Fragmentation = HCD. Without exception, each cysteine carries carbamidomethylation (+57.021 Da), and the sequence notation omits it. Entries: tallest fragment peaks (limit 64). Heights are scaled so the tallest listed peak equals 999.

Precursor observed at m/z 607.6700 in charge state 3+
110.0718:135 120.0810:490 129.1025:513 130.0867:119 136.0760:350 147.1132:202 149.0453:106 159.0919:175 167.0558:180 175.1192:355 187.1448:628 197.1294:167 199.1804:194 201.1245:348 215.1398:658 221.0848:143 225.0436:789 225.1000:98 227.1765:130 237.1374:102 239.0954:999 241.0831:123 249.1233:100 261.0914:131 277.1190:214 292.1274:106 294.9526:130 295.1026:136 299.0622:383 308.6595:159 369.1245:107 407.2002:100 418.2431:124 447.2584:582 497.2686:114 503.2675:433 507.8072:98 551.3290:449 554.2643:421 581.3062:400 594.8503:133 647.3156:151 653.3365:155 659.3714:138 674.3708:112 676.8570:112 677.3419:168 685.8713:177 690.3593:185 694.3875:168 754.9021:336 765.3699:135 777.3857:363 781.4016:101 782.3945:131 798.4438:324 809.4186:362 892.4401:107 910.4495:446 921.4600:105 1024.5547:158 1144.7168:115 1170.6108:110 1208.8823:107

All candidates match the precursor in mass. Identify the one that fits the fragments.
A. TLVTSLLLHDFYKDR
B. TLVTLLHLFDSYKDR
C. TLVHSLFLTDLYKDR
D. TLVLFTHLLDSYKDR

Choose C, TLVHSLFLTDLYKDR. Matches among the b and y ions: 4 for A, 4 for B, 10 for C and 4 for D.

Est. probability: 99%
Fragment matches: 215.1398: b2, 187.1448: a2, 447.2584: b8-H2O++, 120.0810: F immonium, 910.4495: y7, 503.2675: y8-H2O++, 581.3062: y4, 809.4186: y6, 175.1192: y1, 136.0760: Y immonium, 798.4438: b7, 685.8713: y11++, 694.3875: y5, 197.1294: b2-H2O, 110.0718: H immonium, 418.2431: y3, 676.8570: y11-H2O++, 1170.6108: y9, 892.4401: y7-H2O